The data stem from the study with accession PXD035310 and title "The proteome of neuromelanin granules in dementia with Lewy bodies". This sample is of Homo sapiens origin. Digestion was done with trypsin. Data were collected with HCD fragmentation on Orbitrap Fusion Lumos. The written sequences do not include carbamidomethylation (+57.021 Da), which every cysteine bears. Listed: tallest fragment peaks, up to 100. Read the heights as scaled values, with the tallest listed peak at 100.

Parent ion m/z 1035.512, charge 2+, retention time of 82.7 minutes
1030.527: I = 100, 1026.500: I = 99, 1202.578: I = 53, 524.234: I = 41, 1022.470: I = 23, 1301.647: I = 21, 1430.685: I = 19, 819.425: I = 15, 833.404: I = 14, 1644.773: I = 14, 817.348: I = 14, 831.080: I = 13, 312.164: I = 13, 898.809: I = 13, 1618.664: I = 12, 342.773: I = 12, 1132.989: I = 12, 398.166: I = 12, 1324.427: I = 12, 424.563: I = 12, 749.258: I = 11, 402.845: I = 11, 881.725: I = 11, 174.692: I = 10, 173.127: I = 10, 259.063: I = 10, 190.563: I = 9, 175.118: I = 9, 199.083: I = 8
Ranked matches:
1. QPSLDVEVGDPNPDVVSFR, probability 0.90
Explained intensity: 64%; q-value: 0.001; From protein: Dual specificity calcium/calmodulin-dependent 3',5'-cyclic nucleotide phosphodiesterase 1B (PDE1B, Q01064); Stretches of unproven order: Q1-L4, D5-V6, G9-D10, P11-N12, P13-F18
What each peak is: 1030.527 (y9); 1026.500 (p-H2O^2); 1202.578 (y11); 524.234 (b5-NH3); 1022.470 (b10-H2O); 1301.647 (y12); 1430.685 (y13); 819.425 (y7); 1644.773 (y15); 175.118 (y1)